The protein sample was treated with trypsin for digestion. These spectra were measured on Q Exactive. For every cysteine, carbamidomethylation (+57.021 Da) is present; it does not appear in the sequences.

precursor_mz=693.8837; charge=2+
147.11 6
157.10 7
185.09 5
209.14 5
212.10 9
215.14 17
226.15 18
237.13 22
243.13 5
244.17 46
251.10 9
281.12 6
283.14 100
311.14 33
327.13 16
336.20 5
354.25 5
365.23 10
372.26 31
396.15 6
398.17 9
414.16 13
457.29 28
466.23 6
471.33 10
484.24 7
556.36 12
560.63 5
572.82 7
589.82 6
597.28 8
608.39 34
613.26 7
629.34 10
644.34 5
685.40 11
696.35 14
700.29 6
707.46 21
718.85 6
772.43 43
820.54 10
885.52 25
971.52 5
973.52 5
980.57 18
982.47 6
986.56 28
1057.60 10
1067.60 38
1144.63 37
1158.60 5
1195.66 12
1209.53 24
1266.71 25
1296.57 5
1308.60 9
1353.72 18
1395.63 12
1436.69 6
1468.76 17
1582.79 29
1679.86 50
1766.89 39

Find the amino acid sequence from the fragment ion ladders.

The neutral mass calculated from the precursor m/z 693.8837 and charge 2+ is 1385.753 Da.

y series read C-terminus first; origin at water plus a proton (19.018):
y1 147.11: +128.09 = K
y(n) 457.29: +310.18 = an open gap
y(n) 556.36: +99.07 = V
y(n) 685.40: +129.04 = E
y(n) 772.43: +87.03 = S
y(n) 885.52: +113.09 = L/I
y(n) 986.56: +101.04 = T
y(n) 1057.60: +71.04 = A
y(n) 1144.63: +87.03 = S
From the last y ion up to MH+: 242.13 = a gap consistent with E + L/I, or K + N

Partial sequence: <gap 242.13>SATLSEV<gap 310.18>K. L is written for L/I.

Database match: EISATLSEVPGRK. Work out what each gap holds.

242.13 Da is EI, whose residues add up to 242.127.
310.18 Da is PGR, whose residues add up to 310.175.
The whole peptide comes to 1385.751 Da, against 1385.753 measured.

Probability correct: 99%
Interpreted peaks: 147.11 y1 | 215.14 a2 | 243.13 b2 | 457.29 y4 | 484.24 b5-18 | 556.36 y5 | 572.82 y11(2+) | 685.40 y6 | 772.43 y7 | 885.52 y8 | 986.56 y9 | 1057.60 y10 | 1144.63 y11
Likely interfering peptide: FYSPNDSAQSCIVHVKPK (3+), giving 244.17 y2 | 311.14 b2 | 372.26 y3 | 398.17 b3 | 471.33 y4 | 608.39 y5 | 707.46 y6 | 820.54 y7 | 980.57 y8 | 1067.60 y9 | 1195.66 y10 | 1266.71 y11 | 1468.76 y13 | 1582.79 y14 | 1679.86 y15 | 1766.89 y16